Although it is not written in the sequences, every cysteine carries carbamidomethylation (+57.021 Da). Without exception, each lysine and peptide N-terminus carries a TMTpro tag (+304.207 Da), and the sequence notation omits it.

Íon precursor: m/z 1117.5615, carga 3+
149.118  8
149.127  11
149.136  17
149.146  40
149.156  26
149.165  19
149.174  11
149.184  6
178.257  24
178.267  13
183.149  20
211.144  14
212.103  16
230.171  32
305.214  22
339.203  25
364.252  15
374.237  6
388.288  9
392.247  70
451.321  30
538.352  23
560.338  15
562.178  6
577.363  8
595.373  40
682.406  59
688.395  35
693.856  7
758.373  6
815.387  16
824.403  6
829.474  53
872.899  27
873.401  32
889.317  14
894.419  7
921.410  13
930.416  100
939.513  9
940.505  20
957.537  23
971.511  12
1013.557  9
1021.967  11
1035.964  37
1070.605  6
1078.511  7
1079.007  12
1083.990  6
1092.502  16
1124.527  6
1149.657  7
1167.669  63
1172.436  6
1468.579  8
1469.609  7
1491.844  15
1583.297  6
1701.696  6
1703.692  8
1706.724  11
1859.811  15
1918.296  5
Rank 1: SPAQPADREEEDDDPNLPIQFSGSK (almost certain)
Modifications: only the fixed ones
Elemental formula: C131[13C]14H226N34[15N]4O52
Monoisotopic mass: 3349.6559 Da
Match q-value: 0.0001
Taxon: Mus musculus
Precursor neutral mass: 3349.663 Da
Order not shown by the fragments: P2-A3, P5-D7, R8-D12, P15-N16
Identified fragments: 183.149 = internal-LP-28; 211.144 = internal-LP; 212.103 = internal-PN; 305.214 = tag ion; 339.203 = internal-PIQ; 364.252 = a1; 392.247 = b1; 451.321 = y1; 538.352 = y2; 560.338 = b3; 577.363 = y3-18; 595.373 = y3; 682.406 = y4; 688.395 = b4; 815.387 = b12(2+); 829.474 = y5; 872.899 = b13(2+); 873.401 = b13(2+)+i; 921.410 = b14-18(2+); 930.416 = b14(2+); 939.513 = y6-18; 940.505 = y6-17; 957.537 = y6; 971.511 = b7; 1035.964 = b16(2+); 1070.605 = y7; 1083.990 = b17-17(2+); 1092.502 = b17(2+); 1149.657 = y8-18; 1167.669 = y8; 1491.844 = y11; 1859.811 = b14

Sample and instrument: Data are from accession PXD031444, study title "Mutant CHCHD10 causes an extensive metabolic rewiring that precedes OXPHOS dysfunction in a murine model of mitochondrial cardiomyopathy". Origin (species): Mus musculus. Conditions of this sample: material: heart. Protease: trypsin. Mass spectrometer: Orbitrap Fusion Lumos. Fragmentation method: HCD.